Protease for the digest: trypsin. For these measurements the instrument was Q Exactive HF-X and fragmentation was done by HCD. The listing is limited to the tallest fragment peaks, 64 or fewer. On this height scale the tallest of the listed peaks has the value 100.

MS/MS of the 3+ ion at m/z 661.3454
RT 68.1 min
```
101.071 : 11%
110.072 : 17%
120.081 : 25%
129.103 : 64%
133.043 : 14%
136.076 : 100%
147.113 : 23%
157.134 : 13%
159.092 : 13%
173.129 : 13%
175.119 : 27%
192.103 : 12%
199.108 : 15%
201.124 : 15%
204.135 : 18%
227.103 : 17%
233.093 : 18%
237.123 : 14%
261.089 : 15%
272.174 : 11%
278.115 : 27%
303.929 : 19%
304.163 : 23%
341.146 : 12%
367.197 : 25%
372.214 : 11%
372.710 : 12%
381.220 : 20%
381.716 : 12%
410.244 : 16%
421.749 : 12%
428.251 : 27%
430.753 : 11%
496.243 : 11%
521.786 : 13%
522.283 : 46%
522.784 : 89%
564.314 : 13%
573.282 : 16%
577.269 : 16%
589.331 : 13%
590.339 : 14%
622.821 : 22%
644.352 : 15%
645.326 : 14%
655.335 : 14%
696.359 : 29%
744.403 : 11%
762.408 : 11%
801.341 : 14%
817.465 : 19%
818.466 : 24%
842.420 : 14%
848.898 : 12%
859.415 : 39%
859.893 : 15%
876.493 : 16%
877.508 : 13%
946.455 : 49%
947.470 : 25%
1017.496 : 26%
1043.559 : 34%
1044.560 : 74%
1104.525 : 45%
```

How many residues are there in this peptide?
19 residues.

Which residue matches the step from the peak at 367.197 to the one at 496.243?
For a gap of 129.046, the match is glutamate (E), with residue mass 129.043.

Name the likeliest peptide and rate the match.
QGKLPGPTVSASYSLEYGK
Reliability: near certain, 99%
Not ruled out: none in contention

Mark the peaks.
a(1) 101.071, y(1)-H2O 129.103, imm Y 136.076, y(1) 147.113, y(2) 204.135, y(3) 367.197, b(8)-H2O 2+ 381.220, b(8)-NH3 2+ 381.716, b(4)-NH3 410.244, b(9)-H2O 2+ 430.753, y(4) 496.243, b(6)-NH3 564.314, y(6) 696.359, y(7) 859.415, y(8) 946.455, y(9) 1017.496, y(10) 1104.525

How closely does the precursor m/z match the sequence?
The error is -0.6 ppm relative to the theoretical m/z of 661.3458.

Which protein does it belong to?
Adenine phosphoribosyltransferase (Aprt, P08030), residues 89 to 107.

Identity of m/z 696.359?
m/z 696.359 is y(6): the last 6 residues (SLEYGK), charge 1+.